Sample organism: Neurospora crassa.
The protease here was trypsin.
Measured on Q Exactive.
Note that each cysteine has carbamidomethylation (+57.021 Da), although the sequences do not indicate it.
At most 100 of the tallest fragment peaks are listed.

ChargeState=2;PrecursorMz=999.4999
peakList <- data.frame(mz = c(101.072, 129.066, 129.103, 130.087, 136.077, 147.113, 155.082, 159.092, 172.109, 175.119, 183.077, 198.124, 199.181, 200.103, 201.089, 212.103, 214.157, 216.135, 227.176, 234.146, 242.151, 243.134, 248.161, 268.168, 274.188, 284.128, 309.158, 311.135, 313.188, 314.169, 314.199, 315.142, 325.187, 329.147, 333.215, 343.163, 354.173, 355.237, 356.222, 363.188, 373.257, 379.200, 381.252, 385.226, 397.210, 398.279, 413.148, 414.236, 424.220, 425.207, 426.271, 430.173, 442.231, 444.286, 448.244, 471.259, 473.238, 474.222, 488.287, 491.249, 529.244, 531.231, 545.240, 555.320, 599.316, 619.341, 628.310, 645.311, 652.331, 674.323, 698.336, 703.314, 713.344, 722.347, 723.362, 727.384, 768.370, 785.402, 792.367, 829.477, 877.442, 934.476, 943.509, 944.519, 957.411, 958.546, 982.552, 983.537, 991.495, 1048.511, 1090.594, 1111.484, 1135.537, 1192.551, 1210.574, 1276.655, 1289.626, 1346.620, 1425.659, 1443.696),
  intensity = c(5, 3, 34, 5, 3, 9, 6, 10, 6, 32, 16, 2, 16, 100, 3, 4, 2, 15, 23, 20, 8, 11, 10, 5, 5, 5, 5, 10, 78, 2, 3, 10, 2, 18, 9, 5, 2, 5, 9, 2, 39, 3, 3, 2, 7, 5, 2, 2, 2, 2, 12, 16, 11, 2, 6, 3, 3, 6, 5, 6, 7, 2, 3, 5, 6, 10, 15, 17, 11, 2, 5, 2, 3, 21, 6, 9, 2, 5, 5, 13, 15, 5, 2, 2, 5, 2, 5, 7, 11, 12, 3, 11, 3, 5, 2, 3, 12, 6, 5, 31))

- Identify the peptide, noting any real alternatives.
  AQLLEPGPGSGGGPGAGFDVSK
Chance of being right: 99%

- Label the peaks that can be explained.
  147.113 y1, 234.146 y2, 333.215 y3, 448.244 y4, 652.331 y6, 723.362 y7, 877.442 y9, 934.476 y10, 991.495 y11, 1048.511 y12, 1135.537 y13, 1192.551 y14, 1289.626 y15, 645.311 y15++, 1346.620 y16, 1443.696 y17, 722.347 y17++, 200.103 b2, 313.188 b3, 426.271 b4, 555.320 b5, 129.103 y1-H2O, 130.087 y1-NH3, 216.135 y2-H2O, 1425.659 y17-H2O, 713.344 y17-H2O++, 183.077 b2-NH3, 172.109 a2, 398.279 a4, 129.066 int. GA, 155.082 int. PG, 199.181 int. LL-CO, 212.103 int. GPG, 214.157 int. QL-CO, 227.176 int. LL, 242.151 int. QL, 243.134 int. LE, 309.158 int. PGPG, 355.237 int. QLL, 397.210 int. LEPG, 545.240 int. PGAGFD, 101.072 imm Q

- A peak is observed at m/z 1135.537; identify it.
  m/z 1135.537 = y13; the last 13 residues (SGGGPGAGFDVSK), charge 1+.

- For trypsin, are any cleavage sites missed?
  None present.